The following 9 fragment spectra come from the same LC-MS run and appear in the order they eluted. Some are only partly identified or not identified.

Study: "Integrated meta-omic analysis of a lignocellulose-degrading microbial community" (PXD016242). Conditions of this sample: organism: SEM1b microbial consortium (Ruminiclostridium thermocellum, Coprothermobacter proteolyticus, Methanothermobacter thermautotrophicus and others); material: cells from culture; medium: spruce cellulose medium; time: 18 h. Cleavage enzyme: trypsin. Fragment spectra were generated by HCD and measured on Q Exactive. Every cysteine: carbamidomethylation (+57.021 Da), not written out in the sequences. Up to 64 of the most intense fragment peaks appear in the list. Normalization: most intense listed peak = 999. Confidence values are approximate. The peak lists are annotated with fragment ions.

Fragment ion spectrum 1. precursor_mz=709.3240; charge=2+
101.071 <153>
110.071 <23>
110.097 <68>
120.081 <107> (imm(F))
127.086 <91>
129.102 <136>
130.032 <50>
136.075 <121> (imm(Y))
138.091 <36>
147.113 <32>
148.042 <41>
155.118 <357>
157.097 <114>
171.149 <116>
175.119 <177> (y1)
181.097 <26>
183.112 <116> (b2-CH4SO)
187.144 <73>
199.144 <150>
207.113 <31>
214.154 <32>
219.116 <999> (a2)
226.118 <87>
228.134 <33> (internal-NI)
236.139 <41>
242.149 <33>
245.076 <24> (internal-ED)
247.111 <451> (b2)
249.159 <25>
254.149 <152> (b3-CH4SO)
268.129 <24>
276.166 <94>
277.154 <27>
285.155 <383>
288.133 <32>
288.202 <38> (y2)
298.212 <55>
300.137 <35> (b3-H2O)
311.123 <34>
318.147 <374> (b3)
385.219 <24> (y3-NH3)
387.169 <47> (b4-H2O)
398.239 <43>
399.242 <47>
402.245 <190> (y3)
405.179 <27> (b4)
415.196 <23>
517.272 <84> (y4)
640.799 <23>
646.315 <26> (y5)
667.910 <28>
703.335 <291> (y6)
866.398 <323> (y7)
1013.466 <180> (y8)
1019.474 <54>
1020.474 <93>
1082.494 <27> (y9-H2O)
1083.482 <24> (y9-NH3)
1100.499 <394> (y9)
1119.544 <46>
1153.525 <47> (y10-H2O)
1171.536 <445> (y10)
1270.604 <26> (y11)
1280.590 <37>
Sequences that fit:
* M[+15.9949]VASFYGEDNIR 75%

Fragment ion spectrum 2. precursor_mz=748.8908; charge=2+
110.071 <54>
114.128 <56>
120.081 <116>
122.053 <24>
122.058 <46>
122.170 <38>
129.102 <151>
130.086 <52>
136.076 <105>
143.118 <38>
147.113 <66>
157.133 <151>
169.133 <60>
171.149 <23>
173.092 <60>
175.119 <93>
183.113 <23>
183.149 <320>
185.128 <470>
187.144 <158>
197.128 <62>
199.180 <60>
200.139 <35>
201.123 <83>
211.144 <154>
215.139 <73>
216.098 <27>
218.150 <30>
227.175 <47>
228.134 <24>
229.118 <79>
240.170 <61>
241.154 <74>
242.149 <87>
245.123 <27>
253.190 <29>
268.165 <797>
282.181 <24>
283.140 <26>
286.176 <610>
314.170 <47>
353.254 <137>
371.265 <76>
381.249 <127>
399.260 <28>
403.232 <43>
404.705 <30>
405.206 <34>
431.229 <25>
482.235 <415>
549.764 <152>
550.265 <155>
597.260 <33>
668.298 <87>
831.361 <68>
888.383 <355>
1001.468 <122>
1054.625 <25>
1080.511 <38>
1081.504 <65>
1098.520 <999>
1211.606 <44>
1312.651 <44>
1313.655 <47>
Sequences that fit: unidentified

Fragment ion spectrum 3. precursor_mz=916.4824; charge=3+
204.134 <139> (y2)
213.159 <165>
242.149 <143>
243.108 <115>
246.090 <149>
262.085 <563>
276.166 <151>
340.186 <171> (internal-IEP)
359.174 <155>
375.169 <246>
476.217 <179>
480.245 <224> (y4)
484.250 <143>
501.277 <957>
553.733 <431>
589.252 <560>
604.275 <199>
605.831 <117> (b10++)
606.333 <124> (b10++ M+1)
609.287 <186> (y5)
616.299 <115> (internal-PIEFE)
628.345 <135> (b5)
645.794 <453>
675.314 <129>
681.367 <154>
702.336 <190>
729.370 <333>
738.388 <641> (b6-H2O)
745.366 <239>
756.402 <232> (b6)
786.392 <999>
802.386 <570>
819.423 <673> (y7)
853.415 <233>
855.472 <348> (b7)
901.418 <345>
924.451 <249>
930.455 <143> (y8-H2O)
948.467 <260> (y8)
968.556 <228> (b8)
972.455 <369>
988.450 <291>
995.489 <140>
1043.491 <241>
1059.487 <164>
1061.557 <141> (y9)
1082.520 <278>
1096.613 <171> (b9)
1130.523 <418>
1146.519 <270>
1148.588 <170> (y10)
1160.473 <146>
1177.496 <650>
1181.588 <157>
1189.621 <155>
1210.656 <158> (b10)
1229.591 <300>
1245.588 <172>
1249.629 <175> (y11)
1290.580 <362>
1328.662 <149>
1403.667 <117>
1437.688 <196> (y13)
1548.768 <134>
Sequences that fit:
* YLTHLQVLQNVGMTSIEPIEFEGK picked at isotope +1 99%
PTMs: none
Elemental formula: C124H196N30O38S
Theoretical neutral mass: 2745.4048 Da
Explained intensity: 27%

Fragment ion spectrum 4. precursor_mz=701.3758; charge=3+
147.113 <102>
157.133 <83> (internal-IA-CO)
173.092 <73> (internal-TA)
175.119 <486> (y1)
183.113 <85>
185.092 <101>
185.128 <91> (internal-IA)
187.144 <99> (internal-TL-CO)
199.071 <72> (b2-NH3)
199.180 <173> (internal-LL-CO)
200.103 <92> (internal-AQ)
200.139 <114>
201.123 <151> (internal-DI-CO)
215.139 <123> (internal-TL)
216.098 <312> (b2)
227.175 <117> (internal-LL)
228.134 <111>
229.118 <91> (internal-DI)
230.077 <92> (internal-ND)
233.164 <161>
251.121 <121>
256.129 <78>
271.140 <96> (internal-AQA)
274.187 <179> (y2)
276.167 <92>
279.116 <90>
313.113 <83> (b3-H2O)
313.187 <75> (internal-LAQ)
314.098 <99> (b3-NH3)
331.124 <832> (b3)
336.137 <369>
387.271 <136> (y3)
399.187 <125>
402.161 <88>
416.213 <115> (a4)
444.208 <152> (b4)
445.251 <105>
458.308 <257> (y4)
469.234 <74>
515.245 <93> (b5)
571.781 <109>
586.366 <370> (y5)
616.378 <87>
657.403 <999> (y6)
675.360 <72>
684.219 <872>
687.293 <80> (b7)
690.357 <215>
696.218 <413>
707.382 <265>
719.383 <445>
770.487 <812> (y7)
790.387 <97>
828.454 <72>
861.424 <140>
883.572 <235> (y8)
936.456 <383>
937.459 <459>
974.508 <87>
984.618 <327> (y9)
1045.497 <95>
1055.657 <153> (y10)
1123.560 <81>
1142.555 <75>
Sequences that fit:
* TNDIAGDGTTTATLLAQAIVR 90%
PTMs: none
Elemental formula: C88H152N26O33
Theoretical neutral mass: 2101.1015 Da
Explained intensity: 55%

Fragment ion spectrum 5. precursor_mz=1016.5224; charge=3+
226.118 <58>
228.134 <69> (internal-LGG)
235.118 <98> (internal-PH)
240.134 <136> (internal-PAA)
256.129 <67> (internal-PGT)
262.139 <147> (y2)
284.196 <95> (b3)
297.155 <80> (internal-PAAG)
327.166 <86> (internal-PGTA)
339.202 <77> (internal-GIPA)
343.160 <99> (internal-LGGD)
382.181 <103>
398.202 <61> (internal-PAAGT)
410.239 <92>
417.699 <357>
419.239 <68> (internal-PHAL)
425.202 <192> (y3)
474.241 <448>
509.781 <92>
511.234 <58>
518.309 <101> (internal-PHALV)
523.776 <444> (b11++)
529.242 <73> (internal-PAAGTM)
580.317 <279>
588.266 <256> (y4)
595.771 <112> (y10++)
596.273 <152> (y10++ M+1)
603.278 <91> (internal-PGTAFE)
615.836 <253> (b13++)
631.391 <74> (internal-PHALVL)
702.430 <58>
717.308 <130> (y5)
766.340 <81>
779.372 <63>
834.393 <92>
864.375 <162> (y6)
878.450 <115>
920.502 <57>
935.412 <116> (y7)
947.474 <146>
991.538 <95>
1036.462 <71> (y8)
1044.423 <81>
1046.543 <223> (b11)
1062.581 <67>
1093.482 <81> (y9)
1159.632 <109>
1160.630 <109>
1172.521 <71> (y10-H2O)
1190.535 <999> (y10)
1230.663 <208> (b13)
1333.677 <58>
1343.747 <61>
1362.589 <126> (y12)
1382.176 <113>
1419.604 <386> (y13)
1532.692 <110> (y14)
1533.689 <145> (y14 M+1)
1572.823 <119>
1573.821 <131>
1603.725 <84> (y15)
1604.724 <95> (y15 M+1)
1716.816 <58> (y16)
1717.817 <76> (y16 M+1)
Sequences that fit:
* LGIPAAGTMPHALVLALGGDPGTAFEYYDK picked at isotope +2 90%
* LGIPAAGTMPHLAVLALGGDPGTAFEYYDK picked at isotope +2 5%
The order of two neighbouring residues is in doubt.
PTMs: none
Elemental formula: C140H213N33O41S
Theoretical neutral mass: 3044.5317 Da
Explained intensity: 66%

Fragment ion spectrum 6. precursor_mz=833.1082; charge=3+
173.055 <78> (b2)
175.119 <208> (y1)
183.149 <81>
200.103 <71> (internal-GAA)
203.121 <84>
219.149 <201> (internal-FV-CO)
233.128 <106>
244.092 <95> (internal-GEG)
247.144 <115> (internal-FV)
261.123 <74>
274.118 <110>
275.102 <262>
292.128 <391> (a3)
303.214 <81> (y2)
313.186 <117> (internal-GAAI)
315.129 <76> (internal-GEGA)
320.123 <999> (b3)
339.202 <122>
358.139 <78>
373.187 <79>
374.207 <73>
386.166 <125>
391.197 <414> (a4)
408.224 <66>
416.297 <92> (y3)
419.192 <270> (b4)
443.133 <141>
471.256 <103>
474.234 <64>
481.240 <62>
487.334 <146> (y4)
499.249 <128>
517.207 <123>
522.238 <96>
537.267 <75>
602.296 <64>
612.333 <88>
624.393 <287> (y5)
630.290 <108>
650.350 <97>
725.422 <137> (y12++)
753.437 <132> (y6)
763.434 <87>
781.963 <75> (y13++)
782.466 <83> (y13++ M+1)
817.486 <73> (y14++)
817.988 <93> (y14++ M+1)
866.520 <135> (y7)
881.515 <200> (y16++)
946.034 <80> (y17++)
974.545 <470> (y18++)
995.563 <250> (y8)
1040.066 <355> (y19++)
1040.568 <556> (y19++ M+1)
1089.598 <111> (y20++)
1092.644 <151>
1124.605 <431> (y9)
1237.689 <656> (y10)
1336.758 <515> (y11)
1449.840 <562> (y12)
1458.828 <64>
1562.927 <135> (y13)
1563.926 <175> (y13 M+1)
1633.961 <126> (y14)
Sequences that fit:
* N[+0.9840]GFVMGEGAAILVLEELEHALKR 95%
PTMs: deamidation on N1
Elemental formula: C111H181N29O34S
Theoretical neutral mass: 2496.3046 Da
Explained intensity: 77%

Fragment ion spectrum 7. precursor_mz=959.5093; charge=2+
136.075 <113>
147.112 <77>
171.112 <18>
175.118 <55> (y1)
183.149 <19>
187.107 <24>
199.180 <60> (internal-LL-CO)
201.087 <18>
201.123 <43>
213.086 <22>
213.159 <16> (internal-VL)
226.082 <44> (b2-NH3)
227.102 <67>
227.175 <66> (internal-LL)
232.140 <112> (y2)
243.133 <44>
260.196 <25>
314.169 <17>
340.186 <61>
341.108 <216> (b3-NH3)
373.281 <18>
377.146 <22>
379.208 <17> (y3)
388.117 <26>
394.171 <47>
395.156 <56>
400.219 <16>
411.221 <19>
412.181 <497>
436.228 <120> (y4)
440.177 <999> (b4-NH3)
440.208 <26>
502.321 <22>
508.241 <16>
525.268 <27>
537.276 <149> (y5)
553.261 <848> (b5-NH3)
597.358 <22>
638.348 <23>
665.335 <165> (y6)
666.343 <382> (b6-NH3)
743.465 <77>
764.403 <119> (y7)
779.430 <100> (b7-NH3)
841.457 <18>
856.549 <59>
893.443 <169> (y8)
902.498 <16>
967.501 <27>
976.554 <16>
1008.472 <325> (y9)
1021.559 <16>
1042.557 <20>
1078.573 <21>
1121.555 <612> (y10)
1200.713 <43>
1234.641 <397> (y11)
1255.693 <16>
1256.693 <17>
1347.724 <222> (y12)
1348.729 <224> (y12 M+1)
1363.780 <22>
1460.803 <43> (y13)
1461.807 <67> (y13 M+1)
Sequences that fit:
* QNDVLLILDEVQTGFGR picked at isotope +1 55%
* Q[+0.9840]NDVLLILDEVQTGFGR 40%
The 1 Da shift has two readings: isotope or deamidation.

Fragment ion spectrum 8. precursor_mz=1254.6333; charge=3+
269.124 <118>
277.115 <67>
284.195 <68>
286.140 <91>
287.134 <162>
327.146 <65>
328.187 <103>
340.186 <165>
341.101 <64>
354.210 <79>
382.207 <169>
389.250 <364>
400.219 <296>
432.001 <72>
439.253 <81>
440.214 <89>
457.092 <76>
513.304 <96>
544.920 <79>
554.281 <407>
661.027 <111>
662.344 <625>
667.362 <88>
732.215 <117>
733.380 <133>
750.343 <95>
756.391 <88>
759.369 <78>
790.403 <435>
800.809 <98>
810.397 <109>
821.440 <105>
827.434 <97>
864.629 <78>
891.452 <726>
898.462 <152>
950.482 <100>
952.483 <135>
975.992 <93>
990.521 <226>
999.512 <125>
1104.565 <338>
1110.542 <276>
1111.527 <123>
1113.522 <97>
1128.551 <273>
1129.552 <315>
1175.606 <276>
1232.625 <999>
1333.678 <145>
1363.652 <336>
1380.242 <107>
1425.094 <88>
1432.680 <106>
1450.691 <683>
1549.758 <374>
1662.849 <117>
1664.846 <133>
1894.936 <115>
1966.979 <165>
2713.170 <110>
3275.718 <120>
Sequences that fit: unassigned

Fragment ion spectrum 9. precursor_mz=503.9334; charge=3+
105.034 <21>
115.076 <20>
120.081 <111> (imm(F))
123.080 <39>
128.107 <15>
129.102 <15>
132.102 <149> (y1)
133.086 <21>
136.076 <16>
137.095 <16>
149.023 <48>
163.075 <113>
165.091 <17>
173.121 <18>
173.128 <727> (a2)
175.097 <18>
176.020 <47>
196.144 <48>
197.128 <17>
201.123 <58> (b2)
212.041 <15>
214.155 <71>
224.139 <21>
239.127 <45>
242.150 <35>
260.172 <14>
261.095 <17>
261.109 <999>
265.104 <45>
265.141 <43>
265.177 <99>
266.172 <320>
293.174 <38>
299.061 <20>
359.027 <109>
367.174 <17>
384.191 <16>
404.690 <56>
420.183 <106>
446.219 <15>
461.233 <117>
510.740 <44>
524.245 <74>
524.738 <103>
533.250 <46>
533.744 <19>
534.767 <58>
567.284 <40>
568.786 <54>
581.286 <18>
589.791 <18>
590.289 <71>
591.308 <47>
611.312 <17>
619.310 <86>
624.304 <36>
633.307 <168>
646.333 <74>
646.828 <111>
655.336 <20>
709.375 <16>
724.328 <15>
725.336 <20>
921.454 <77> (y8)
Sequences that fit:
* SLQIFPDILAEIL, carrying a calcium ion in place of two protons (+37.947 Da) at an undetermined site 40%